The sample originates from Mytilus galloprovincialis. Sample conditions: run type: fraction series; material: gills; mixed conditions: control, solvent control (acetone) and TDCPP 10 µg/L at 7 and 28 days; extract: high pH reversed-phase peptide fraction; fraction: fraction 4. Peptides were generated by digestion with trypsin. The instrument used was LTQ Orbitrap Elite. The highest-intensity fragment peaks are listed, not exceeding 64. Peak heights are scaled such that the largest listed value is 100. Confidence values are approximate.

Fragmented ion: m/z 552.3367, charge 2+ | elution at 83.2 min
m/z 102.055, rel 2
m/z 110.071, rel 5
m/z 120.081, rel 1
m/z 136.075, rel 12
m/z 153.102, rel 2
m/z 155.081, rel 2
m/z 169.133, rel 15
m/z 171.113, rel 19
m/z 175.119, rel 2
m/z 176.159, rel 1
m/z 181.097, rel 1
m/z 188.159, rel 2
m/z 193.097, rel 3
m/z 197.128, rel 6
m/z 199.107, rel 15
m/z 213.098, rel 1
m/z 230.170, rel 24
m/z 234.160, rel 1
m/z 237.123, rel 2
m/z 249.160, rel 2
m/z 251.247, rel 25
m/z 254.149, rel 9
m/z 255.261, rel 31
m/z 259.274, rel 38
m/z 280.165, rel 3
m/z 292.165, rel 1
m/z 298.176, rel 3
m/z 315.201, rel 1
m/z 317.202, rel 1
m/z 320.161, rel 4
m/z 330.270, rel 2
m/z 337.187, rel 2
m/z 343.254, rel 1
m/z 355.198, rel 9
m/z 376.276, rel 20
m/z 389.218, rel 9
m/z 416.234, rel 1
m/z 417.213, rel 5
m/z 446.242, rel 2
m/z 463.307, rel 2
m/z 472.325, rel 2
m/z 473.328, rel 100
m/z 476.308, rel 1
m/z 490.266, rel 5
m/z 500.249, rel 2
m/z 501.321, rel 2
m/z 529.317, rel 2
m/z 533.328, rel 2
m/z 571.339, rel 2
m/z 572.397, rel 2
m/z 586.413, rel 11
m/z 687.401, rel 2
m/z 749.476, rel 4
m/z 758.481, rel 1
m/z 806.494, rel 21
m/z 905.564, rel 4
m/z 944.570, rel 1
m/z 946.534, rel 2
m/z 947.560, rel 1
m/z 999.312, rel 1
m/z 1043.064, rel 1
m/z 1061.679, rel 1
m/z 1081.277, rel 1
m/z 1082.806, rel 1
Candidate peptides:
1. TPVGYIPK(tmt): high, 99%
Mods: a TMT 6/10/11-plex tag on K8
Formula: C50[13C]4H87N10[15N]O13
Theoretical neutral mass: 1102.6589 Da
Intensity explained: 63%
Protein: phosphoenolpyruvate carboxykinase (GTP) (MGAL_10B018446, A0A8B6CG53)
Organism: Mytilus galloprovincialis
Precursor neutral mass: 1102.659 Da
Order not shown by the fragments: T1-P2
Identified fragments:
ion	m/z
immonium Y	136.075
internal PV-CO	169.133
a2+	171.113
b2-H2O+	181.097
internal PV	197.128
b2+	199.107
whole tag	230.170
internal PVG	254.149
b3-H2O+	280.165
b3+	298.176
internal VGY	320.161
b4-H2O+	337.187
b4+	355.198
y1+	376.276
internal PVGY	417.213
y2+	473.328
b5-H2O+	500.249
y3+	586.413
y4+	749.476
y5+	806.494
y6+	905.564